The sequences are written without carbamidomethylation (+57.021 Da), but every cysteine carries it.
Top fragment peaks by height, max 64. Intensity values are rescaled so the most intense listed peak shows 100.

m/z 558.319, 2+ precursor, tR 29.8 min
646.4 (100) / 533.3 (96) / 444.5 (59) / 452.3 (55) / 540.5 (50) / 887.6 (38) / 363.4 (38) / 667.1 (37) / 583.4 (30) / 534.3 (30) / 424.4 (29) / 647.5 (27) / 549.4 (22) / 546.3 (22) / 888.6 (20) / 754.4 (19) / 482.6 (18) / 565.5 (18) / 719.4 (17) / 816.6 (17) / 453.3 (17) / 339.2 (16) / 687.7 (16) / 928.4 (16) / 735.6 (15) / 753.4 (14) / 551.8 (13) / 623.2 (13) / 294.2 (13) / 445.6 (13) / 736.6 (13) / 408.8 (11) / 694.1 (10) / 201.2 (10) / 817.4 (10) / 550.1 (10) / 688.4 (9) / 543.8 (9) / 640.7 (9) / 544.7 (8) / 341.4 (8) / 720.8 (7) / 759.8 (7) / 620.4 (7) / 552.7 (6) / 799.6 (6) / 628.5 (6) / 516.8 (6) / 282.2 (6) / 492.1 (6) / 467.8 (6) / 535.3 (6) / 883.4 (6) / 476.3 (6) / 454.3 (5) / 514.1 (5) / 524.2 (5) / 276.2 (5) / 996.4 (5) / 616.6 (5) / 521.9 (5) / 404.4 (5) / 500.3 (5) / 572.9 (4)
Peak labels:
201.2	a2
276.2	y2
282.2	b3-H2O
339.2	b4-H2O
363.4	y3
408.8	y8 2+
444.5	y9 2+
452.3	b5-H2O
453.3	b5-H2O 13C
476.3	y4
533.3	y5
534.3	y5 13C
549.4	parent-H2O 2+
565.5	b6-H2O
583.4	b6
628.5	y6-H2O
646.4	y6
647.5	y6 13C
735.6	b8-H2O
753.4	b8
799.6	y8-NH3
816.6	y8
817.4	y8 13C
887.6	y9
888.6	y9 13C
Possible peptides:
  EVAGLLGLSEK, probability 99%
Modifications: none | Formula: C49H86N12O17 | Calculated monoisotopic mass: 1114.6234 Da | Share of listed intensity explained: 60% | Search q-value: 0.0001 | Observed mass: 1114.623 Da

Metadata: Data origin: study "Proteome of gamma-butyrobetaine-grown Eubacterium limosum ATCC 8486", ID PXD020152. The specimen is from Eubacterium limosum. The sample: strain: ATCC 8486; genome: CP019962.1; material: cells; treatment: gamma-butyrobetaine as growth substrate; dose: 50 mM; medium: defined anaerobic low salt medium. For digestion, trypsin was used. The peptides were measured on Orbitrap Fusion. Expect fragment mass errors of up to 0.5 m/z.